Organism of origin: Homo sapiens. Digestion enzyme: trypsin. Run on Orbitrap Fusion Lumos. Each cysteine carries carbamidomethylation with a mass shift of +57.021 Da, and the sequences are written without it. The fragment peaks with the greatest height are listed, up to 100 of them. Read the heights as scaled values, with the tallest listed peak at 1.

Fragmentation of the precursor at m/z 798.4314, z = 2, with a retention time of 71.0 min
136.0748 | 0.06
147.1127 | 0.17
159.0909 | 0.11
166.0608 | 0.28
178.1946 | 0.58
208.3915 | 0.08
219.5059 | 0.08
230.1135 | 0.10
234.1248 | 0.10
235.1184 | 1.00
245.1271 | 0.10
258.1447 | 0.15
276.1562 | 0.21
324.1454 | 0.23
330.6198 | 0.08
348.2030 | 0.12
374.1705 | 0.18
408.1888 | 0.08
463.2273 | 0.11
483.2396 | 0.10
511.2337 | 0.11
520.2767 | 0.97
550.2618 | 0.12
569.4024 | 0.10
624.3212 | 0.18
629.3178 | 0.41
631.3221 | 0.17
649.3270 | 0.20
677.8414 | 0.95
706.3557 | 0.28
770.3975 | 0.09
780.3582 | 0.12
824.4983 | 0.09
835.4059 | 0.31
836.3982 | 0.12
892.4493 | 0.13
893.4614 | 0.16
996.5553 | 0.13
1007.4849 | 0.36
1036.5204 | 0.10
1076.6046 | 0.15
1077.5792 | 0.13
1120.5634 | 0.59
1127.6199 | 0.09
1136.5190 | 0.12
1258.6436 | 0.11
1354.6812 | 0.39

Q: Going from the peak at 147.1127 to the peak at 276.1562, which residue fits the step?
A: That is a gap of 129.0435, so it matches glutamate (E) (residue mass 129.0426).

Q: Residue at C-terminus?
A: Lysine (K).

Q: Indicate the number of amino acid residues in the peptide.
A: It contains 13 residues.

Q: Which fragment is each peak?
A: 147.11: y1 | 159.09: immonium W | 235.12: int PH | 245.13: int PF | 258.14: y2-H2O | 276.16: y2 | 348.20: int PHI | 374.17: int PFE | 463.23: int PHID | 520.28: y4 | 550.26: int PHIDS | 629.32: y10²⁺ | 649.33: int PHIDSV | 677.84: y11²⁺ | 706.36: y5 | 892.45: y7 | 1007.48: y8 | 1120.56: y9 | 1354.68: y11

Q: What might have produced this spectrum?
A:
  IKPHIDSVWPFEK, 99%